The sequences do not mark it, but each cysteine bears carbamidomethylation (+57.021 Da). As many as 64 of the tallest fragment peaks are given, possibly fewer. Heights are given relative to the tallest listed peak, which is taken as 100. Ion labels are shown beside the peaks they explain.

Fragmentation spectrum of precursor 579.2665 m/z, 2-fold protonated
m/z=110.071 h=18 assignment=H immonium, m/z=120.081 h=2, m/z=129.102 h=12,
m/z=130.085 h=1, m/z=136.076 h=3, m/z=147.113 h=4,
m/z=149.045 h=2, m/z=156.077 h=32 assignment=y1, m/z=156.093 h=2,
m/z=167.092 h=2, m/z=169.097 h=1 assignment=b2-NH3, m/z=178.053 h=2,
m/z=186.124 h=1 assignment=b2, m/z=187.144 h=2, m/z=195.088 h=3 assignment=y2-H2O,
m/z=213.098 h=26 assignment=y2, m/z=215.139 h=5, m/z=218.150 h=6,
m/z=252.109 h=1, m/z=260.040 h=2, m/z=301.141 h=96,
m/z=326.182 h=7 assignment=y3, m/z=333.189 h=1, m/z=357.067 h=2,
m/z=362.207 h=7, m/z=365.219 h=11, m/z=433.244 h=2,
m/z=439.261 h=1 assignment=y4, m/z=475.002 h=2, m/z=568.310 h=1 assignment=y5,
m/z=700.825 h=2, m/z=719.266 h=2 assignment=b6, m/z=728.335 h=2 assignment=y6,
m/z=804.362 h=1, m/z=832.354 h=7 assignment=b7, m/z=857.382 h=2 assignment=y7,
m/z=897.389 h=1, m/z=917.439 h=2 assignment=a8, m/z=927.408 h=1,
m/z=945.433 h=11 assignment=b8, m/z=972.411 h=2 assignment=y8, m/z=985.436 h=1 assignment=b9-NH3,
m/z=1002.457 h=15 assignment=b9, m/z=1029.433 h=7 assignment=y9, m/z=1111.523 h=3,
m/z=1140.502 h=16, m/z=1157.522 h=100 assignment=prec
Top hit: KGDECELLGH
Match confidence: 0.99
Theoretical neutral mass: 1156.5183 Da | Mass error: +0.2 ppm | Intensity explained: 56% | Bond coverage: 9 of 9 | From protein: Elongation factor Tu, mitochondrial (TUFM, P49411) | Position in protein: 289-298 | Protein's organism: Homo sapiens | Neutral mass: 1156.518 Da | Peptide ends: one end was not made by the enzyme | Order taken from the database: none

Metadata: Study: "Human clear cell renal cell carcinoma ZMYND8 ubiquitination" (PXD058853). This one is from Homo sapiens. Sample conditions: strain: HEK293T; material: cell lysate immunoprecipitate; genotype: overexpression of tagged ZMYND8, ubiquitin and SPOP. The proteins were cleaved with trypsin. MS/MS acquired on LTQ Orbitrap Elite. Multiply charged fragments may be listed at their singly charged m/z, since the data were charge-deconvoluted.